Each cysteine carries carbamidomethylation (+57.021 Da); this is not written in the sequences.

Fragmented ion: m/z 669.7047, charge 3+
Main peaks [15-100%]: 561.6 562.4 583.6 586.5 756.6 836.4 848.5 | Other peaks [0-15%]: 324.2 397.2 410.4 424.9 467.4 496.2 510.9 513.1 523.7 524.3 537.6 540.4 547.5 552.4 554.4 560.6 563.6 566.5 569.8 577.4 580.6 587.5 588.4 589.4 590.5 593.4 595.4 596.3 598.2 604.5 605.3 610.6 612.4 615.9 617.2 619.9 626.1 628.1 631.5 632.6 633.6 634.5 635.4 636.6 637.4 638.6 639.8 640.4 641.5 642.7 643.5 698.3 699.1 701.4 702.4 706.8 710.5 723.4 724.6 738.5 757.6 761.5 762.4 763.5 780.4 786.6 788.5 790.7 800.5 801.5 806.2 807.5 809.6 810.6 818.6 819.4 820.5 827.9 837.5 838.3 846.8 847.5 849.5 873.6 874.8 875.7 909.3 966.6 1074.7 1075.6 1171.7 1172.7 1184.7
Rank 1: MQHVVQLPPEPVQVLHR
Probability correct: 0.99
Modified residues: none | Mass error: +1.9 ppm | Backbone bonds with an ion: 9 of 16 | Species: Homo sapiens | Neutral mass: 2006.092 Da | Residues the ladder does not order: M1-Q2, P9-E10, P11-Q13, V14-R17
Fragment assignments: 397.2 b3, 424.9 y7 2+, 496.2 b4, 524.3 y4, 583.6 y15 3+, 586.5 y10 2+, 595.4 b5, 596.3 b5 iso1, 642.7 y11 2+, 723.4 b6, 756.6 y13 2+, 836.4 b7, 837.5 b7 iso1, 848.5 y7, 849.5 y7 iso1, 874.8 y15 2+, 1074.7 y9, 1075.6 y9 iso1, 1171.7 y10, 1172.7 y10 iso1

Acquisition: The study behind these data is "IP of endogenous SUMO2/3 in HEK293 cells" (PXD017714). Origin (species): Homo sapiens. Recorded for this sample: strain: HEK293 Flp-In T-REx; material: cells; genotype: tetracycline-inducible BirA*-glucocorticoid receptor (wild type GR); treatment: vehicle (ethanol); time: 2 h; temperature: 37 °C (no heat shock); extract: SUMO2/3 immunoprecipitation. The peptides come from proteins digested with trypsin. MS/MS on LTQ Orbitrap Elite, fragmentation by CID. The fragment scans are low resolution (about ±0.5 m/z).